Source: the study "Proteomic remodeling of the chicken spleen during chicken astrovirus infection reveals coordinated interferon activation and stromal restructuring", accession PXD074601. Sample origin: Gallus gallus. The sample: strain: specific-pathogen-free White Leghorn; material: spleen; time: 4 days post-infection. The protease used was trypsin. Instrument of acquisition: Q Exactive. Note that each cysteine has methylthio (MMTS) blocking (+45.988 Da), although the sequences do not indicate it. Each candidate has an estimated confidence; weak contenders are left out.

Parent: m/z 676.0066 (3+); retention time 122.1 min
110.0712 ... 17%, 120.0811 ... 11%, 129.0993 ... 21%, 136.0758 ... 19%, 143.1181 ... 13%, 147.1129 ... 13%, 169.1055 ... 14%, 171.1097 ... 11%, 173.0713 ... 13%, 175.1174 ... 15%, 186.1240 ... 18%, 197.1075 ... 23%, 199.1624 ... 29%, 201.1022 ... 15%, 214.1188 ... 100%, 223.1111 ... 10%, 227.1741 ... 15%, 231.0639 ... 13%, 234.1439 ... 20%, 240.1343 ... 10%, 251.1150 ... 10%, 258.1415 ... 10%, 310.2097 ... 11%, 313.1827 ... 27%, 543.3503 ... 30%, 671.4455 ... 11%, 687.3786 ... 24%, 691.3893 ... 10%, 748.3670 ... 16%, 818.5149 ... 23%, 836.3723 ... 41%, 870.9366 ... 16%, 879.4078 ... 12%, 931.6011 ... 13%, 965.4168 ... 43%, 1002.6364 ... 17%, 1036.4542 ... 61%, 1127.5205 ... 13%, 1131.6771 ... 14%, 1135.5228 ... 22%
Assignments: y(1)+ 147.1129; y(2)+ 234.1439; y(5)+ 543.3503; y(6)+ 671.4455; y(7)+ 818.5149; y(8)+ 931.6011; y(9)+ 1002.6364; y(10)+ 1131.6771; y(12)++ 691.3893; y(15)++ 870.9366; a(3)+ 258.1415; immonium F 120.0811; immonium Y 136.0758
Putative IDs:
1. DGIDDESYEAIFKPVISK (confident)
PTMs: none | Elemental formula: C91H140N20O32 | Calculated monoisotopic mass: 2024.9943 Da | Precursor mass error: +1.8 ppm | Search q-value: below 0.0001
Probable co-eluting peptide: VNVAECGAEALAR/2 at m/z 674.82, with y(1)+ 175.1174; b(2)+ 214.1188; y(7)+ 687.3786; y(8)+ 836.3723; y(9)+ 965.4168; y(10)+ 1036.4542; y(11)+ 1135.5228